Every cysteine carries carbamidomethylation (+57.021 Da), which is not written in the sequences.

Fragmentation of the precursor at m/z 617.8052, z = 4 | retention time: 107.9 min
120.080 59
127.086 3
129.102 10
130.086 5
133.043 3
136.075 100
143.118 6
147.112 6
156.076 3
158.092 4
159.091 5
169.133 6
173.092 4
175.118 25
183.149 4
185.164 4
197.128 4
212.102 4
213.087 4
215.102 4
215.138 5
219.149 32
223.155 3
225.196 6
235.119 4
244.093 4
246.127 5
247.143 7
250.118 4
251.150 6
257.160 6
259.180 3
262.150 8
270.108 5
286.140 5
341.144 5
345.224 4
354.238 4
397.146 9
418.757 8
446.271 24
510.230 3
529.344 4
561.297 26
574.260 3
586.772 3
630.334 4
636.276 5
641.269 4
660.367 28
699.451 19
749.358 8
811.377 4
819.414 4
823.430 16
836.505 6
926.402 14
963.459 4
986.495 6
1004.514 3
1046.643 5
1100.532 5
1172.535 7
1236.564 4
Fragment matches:
ion	m/z
y(1) +R	175.118
y(3) +AV	345.224
y(4) +T	446.271
y(5) +D	561.297
y(6) +V	660.367
y(7) +Y	823.430
y(8) +Y	986.495
y(9) +N	1100.532
b(2) +FV	247.143
b(11)	1172.535
b(11)^2	586.772
y(1)-NH3	158.092
y(2)-NH3	257.160
a(2)	219.149
internal-PV-CO	169.133
internal-TA	173.092
internal-PV	197.128
internal-DP	213.087
internal-VD	215.102
internal-IH-CO	223.155
internal-IH	251.150
internal-GDP	270.108
internal-DGL	286.140
internal-HSGD	397.146
imm. F	120.080
imm. Y	136.075
Possible sequences:
1) FVDGLMIHSGDPVNYYVDTAVR - high, 90%
PTMs: none
Molecular formula: C111H166N28O34S
Precursor error: +3.0 ppm
Bonds covered: 10 of 21
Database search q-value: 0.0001
Source protein: Small ribosomal subunit protein uS3 (RPS3, P23396)
Location: 152-173
Measured neutral mass: 2467.192 Da
Order not shown by the fragments: F1-V2, D3-D11, P12-V13, A20-V21
Likely co-fragmented peptide: HPNIVSLQDVLMQDSR/3 at m/z 617.99, with b(2) 235.119, y(2) 262.150, y(5) 636.276, y(6) 749.358, y(8) 963.459, b(9) 1004.514

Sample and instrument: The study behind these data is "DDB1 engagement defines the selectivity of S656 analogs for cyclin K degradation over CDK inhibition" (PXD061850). The sample analysed here came from Homo sapiens. Conditions of this sample: strain: OCI-AML5; material: cells. Digest: trypsin. Instrument and fragmentation method: Q Exactive HF, HCD.